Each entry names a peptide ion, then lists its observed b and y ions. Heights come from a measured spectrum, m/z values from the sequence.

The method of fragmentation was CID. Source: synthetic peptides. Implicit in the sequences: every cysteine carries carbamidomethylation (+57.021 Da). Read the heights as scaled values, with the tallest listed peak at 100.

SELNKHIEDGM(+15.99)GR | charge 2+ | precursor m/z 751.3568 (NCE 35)
217.08 1 b2
232.14 1 y2
330.17 4 b3
340.64 1 y6++
355.19 2 b6++
379.18 1 y3
397.18 1 y7++
436.20 44 y4
444.21 7 b4
465.71 4 y8++
476.25 1 b8++
529.76 6 y9++
551.22 15 y5
572.30 11 b5
586.78 12 y10++
635.79 4 b11++
643.32 38 y11++
664.30 1 b12++
680.27 28 y6
709.36 4 b6
793.35 37 y7
822.45 23 b7
930.41 100 y8
951.49 17 b8
1058.50 8 y9
1066.52 55 b9
1123.54 1 b10
1172.55 3 y10
1270.57 2 b11
1285.63 1 y11
1327.59 2 b12

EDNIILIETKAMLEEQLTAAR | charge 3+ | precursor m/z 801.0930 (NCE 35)
245.08 1 b2
246.16 3 y2
266.17 1 y5++
317.19 18 y3
330.20 1 y6++
359.12 3 b3
394.72 1 y7++
418.24 27 y4
459.24 3 y8++
472.20 7 b4
515.78 5 y9++
531.32 18 y5
581.30 4 y10++
585.29 12 b5
585.32 12 b10++
616.82 3 y11++
620.84 5 b11++
659.38 18 y6
686.36 12 b12++
698.37 8 b6
788.43 24 y7
811.46 7 b7
852.45 26 y15++
871.95 15 b15++
909.00 40 y16++
917.47 100 y8
935.98 15 b16++
940.50 10 b8
965.54 36 y17++
992.52 29 b17++
1022.08 11 y18++
1030.55 16 y9
1041.55 2 b9
1043.04 39 b18++
1078.56 10 b19++
1114.08 14 b20++
1161.59 4 y10
1169.64 2 b10
1232.63 1 y11
1240.68 5 b11
1360.73 1 y12
1371.72 5 b12
1484.80 2 b13
1613.85 2 b14

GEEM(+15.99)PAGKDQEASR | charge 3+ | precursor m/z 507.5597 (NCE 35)
167.10 1 y3++
175.12 1 y1
187.07 8 b2
231.62 1 y4++
262.15 2 y2
295.65 1 y5++
316.11 5 b3
333.19 7 y3
408.68 3 b8++
417.21 4 y7++
445.72 68 y8++
462.23 9 y4
463.15 30 b4
466.19 7 b9++
481.24 8 y9++
529.76 100 y10++
530.22 61 b10++
560.20 1 b5
590.29 6 y5
594.75 8 b11++
603.28 37 y11++
630.26 3 b12++
631.24 6 b6
667.80 36 y12++
673.78 1 b13++
688.26 2 b7
705.32 2 y6
816.36 1 b8
833.41 1 y7
890.43 1 y8
931.38 1 b9
961.47 1 y9
1059.44 1 b10